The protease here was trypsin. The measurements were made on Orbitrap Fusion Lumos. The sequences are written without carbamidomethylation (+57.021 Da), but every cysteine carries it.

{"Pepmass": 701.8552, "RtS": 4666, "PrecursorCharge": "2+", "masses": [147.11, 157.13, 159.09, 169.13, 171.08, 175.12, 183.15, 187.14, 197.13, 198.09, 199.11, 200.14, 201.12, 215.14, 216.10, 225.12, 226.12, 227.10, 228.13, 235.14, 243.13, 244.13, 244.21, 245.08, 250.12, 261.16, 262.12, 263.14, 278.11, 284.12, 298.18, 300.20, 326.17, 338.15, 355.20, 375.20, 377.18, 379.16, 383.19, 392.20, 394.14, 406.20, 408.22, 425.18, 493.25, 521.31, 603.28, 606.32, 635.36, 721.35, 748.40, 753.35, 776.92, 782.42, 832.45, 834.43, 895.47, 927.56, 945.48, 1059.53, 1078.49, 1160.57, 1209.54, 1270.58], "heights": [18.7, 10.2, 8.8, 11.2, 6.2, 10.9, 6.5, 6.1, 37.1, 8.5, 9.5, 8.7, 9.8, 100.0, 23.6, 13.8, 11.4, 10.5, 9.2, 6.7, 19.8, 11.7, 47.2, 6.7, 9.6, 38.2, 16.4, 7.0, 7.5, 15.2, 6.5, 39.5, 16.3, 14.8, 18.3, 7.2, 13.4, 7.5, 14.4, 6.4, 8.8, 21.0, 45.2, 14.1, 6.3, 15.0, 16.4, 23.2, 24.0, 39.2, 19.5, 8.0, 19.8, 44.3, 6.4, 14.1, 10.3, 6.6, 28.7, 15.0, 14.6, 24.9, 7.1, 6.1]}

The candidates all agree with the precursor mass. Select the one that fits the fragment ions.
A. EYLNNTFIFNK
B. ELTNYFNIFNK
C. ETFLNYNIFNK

B
b and y ions that find a matching peak: 5 for A, 10 for B and 5 for C.

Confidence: 99%
Marked peaks: y1 at 147.11, a2 at 215.14, b2-18 at 225.12, b2 at 243.13, y2-17 at 244.13, y2 at 261.16, b3-18 at 326.17, internal FNI at 375.20, internal TNY at 379.16, y3 at 408.22, internal NYF at 425.18, y4 at 521.31, b5-18 at 603.28, y5 at 635.36, y6 at 782.42, y7 at 945.48, y8 at 1059.53, y9 at 1160.57
Another precursor seems to contribute: EHAPSIIFMDEIDSIGSSR (3+, m/z 702.01): y1 at 175.12, b3 at 338.15, y4 at 406.20, y6 at 606.32, y7 at 721.35, b7 at 748.40, y8 at 834.43, b8 at 895.47, y11 at 1209.54, b11 at 1270.58